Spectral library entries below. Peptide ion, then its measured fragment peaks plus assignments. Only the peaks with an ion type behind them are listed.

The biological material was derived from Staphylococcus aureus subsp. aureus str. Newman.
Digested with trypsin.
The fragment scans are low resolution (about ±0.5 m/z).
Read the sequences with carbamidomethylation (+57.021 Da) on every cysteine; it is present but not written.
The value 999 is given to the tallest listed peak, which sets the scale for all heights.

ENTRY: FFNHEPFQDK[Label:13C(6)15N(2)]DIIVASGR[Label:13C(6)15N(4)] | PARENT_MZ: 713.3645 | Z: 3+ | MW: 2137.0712
"m/z","intensidad","asignación"
"400.31","282","y4"
"488.72","181","y13^3 or y9^2"
"499.36","684","y5"
"546.32","145","b4"
"612.47","948","y6"
"613.42","220","y6 isotope"
"615.54","371","y16^3"
"664.45","235","y17^3"
"675.41","658","b5"
"676.39","186","b5 isotope"
"698.59","483","b11-H2O^2"
"725.54","379","y7"
"732.48","906","y13^2"
"764.08","839","b12^2"
"797.12","196","y14^2"
"820.51","241","b13^2"
"840.59","999","y8"
"865.71","310","y15^2"
"870.15","183","b14^2"
"905.76","157","b15^2"
"919.46","209","b7"
"922.79","316","y16^2"
"1047.60","185","b8"
"1162.54","238","b9"
"1163.50","117","b9 isotope"
Reliability: very high